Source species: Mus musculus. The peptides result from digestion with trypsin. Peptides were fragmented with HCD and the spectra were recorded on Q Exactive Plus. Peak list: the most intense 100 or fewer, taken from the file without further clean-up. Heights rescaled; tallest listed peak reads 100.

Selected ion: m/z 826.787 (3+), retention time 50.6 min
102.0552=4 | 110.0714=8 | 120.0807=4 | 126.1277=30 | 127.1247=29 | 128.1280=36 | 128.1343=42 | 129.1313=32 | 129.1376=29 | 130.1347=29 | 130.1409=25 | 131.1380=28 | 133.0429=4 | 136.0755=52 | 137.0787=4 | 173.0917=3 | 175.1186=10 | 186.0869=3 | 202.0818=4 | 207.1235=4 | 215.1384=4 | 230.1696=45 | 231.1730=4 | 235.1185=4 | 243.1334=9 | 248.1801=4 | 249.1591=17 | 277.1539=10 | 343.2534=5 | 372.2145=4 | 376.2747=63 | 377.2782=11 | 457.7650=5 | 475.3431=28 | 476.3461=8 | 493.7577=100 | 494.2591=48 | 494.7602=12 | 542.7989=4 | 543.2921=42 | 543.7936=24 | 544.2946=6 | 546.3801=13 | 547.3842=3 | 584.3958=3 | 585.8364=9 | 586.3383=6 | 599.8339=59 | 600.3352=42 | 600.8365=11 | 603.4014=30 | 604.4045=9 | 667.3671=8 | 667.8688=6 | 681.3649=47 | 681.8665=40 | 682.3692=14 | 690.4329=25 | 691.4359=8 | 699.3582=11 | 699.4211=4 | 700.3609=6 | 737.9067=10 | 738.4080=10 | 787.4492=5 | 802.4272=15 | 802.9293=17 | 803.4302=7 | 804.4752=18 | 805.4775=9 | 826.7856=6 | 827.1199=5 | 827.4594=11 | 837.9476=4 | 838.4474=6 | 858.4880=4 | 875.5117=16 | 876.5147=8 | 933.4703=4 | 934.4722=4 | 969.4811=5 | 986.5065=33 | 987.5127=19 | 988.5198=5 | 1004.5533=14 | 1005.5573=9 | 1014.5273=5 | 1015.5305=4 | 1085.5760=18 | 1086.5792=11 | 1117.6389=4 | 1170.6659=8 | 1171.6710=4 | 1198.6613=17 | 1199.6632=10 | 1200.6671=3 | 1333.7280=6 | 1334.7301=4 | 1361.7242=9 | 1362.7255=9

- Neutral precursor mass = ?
  2477.339 Da, calculated as (m/z − 1.00728) × 3.

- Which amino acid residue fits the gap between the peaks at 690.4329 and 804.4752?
  The residue matching the gap of 114.0423 is asparagine (N), residue mass 114.0429.

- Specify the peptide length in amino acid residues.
  Length: 19 residues.

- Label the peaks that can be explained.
  y1 at 376.27, y2 at 475.34, y3 at 546.38, y4 at 603.40, y5 at 690.43, y6 at 804.48, y7 at 875.51, y8 at 1004.55, y9 at 1117.64, b4^2 at 372.21, b7 at 986.51, b7^2 at 493.76, b8 at 1085.58, b8^2 at 543.29, b9 at 1198.66, b9^2 at 599.83, b10 at 1361.72, b10^2 at 681.36, b11^2 at 737.91, b12^2 at 802.43, b13^2 at 837.95, y6-NH3 at 787.45, y7-NH3 at 858.49, b7-NH3 at 969.48, a9 at 1170.67, a10 at 1333.73, parent^3 at 826.79, int. AN at 186.09, int. NS at 202.08, int. IE-CO at 215.14, int. IE at 243.13, int. IY-CO at 249.16, int. IY at 277.15, immonium E at 102.06, immonium Y at 136.08, cleaved tag at 230.17, tag reporter at 126.13, tag reporter at 127.12, tag reporter at 128.13, tag reporter at 128.13, tag reporter at 129.13, tag reporter at 129.14, tag reporter at 130.13, tag reporter at 130.14, tag reporter at 131.14, immonium Y 13C at 137.08, cleaved tag 13C at 231.17, y1 13C at 377.28, y2 13C at 476.35, b7^2 13C at 494.26, b7^2 13C2 at 494.76, b8^2 13C at 543.79, b8^2 13C2 at 544.29, y3 13C at 547.38, b9^2 13C at 600.34, b9^2 13C2 at 600.84, y4 13C at 604.40, b10^2 13C at 681.87, b10^2 13C2 at 682.37, y5 13C at 691.44, b11^2 13C at 738.41, b12^2 13C at 802.93, b12^2 13C2 at 803.43, y6 13C at 805.48, parent^3 13C at 827.12, parent^3 13C2 at 827.46, b13^2 13C at 838.45, y7 13C at 876.51, b7 13C at 987.51, b7 13C2 at 988.52, y8 13C at 1005.56, b8 13C at 1086.58, a9 13C at 1171.67, b9 13C at 1199.66, b9 13C2 at 1200.67, a10 13C at 1334.73, b10 13C at 1362.73

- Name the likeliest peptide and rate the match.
  1. (+229.16)-ERVEAGDVIYIEANSGAVK(+229.16) (confidence 0.95)

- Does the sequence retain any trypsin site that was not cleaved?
  Missed cleavages: 1; C-terminal to R2.

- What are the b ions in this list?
  b4, b7, b8, b9, b10, b11, b12 and b13.

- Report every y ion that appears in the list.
  y1, y2, y3, y4, y5, y6, y7, y8 and y9.